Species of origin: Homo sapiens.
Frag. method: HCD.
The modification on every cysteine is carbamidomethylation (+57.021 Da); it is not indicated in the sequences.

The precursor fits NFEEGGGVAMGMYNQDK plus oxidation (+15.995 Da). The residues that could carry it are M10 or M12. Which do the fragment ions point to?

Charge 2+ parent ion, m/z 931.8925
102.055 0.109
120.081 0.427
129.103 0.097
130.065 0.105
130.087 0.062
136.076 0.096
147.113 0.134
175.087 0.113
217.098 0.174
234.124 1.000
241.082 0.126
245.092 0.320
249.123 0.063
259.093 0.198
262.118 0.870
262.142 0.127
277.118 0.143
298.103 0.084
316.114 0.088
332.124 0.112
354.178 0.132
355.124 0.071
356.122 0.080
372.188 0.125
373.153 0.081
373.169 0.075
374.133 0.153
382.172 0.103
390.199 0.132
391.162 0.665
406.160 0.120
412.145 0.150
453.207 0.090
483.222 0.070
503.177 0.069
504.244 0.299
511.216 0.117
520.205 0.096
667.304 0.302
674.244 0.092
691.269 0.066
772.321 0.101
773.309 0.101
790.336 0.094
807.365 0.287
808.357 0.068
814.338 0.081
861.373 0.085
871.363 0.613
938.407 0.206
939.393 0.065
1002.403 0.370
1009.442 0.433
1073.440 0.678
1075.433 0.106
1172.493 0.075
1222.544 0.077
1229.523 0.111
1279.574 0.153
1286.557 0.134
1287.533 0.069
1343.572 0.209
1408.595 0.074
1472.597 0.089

With the modification on M12 there is a fit to y6 at 814.338 and y7 at 871.363; with it on M10 there is not. Result: site M12, NFEEGGGVAMGM[Oxidation]YNQDK.

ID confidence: 0.99
Explained peaks:
- 147.113: y1
- 262.142: y2
- 390.199: y3
- 504.244: y4
- 667.304: y5
- 814.338: y6
- 871.363: y7
- 1002.403: y8
- 1073.440: y9
- 1172.493: y10
- 1229.523: y11
- 1286.557: y12
- 1343.572: y13
- 1472.597: y14
- 262.118: b2
- 391.162: b3
- 520.205: b4
- 691.269: b7
- 790.336: b8
- 861.373: b9
- 129.103: y1-18
- 130.087: y1-17
- 372.188: y3-18
- 373.169: y3-17
- 807.365: y7-64
- 938.407: y8-64
- 1009.442: y9-64
- 1279.574: y13-64
- 245.092: b2-17
- 373.153: b3-18
- 374.133: b3-17
- 503.177: b4-17
- 674.244: b7-17
- 772.321: b8-18
- 773.309: b8-17
- 234.124: a2
- 241.082: int EE-18
- 249.123: int FE-28
- 259.093: int EE
- 277.118: int FE
- 298.103: int EEG-18
- 316.114: int EEG
- 406.160: int FEE
- 102.055: imm E
- 120.081: imm F
- 136.076: imm Y